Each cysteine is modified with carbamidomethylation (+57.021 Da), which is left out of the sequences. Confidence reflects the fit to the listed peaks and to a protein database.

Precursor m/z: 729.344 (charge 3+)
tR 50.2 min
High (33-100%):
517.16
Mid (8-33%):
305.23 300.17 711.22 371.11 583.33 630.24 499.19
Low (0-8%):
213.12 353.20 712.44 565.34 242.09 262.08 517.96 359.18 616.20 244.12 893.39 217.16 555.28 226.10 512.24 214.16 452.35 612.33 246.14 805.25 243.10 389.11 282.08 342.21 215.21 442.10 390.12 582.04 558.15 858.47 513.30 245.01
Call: GNCDFAGDFKDELLLTAGSR
Posterior probability: 0.60
Lower-ranked matches: TPTDFDQVQMEIQFKDDK picked at isotope +1 (confidence 0.10)
Observed mass: 2185.010 Da
Peak annotations, assuming the first:
244.12,y2-18
262.08,y2

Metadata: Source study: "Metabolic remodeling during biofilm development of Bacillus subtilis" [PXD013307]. Organism: Bacillus subtilis subsp. subtilis NCIB 3610 = ATCC 6051 = DSM 10. Experimental condition: strain: NCIB 3610; material: pellicle biofilm cells; time: 32 h. Proteins were proteolysed with trypsin. The fragments were produced by HCD. Low-resolution MS/MS; allow 0.5 m/z on fragment masses.